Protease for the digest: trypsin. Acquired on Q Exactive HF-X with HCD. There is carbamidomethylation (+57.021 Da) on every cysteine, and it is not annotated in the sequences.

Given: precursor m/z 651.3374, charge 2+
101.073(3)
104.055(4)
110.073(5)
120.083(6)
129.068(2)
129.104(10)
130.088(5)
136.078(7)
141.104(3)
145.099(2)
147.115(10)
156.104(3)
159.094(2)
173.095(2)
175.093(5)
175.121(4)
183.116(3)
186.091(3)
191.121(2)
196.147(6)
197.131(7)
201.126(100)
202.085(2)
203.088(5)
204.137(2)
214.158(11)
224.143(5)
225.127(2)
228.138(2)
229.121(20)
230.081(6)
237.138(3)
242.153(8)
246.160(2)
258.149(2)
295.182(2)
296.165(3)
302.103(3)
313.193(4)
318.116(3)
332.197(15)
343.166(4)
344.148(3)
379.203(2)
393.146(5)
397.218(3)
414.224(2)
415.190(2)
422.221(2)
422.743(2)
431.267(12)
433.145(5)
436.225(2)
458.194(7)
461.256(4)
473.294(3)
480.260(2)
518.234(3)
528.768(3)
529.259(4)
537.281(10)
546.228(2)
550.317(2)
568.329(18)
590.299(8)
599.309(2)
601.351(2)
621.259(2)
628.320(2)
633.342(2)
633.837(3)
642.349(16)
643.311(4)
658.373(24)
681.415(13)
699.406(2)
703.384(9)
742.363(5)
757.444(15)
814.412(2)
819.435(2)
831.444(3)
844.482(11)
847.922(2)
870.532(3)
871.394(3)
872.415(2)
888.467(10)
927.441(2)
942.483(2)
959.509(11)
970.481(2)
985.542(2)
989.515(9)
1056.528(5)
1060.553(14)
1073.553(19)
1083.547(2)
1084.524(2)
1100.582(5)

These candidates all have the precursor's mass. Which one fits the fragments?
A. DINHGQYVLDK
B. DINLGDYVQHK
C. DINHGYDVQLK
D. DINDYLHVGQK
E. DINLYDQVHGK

Option D.

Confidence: 99%
Fragment annotation: 101.073 [Q immonium]; 110.073 [H immonium]; 129.104 [y1-H2O]; 130.088 [y1-NH3]; 136.078 [Y immonium]; 147.115 [y1]; 186.091 [int(GQ)]; 201.126 [a2]; 202.085 [int(ND-CO)]; 228.138 [int(IN)]; 229.121 [b2]; 230.081 [int(ND)]; 237.138 [int(HV)]; 258.149 [y2-NH3]; 332.197 [y3]; 343.166 [b3]; 393.146 [int(NDY)]; 422.221 [int(HVGQ)]; 422.743 [y7^2+]; 431.267 [y4]; 458.194 [b4]; 480.260 [y8^2+]; 528.768 [y9-NH3^2+]; 537.281 [y9^2+]; 568.329 [y5]; 621.259 [b5]; 681.415 [y6]; 844.482 [y7]; 942.483 [y8-NH3]; 959.509 [y8]; 970.481 [b8]; 1056.528 [y9-NH3]; 1073.553 [y9]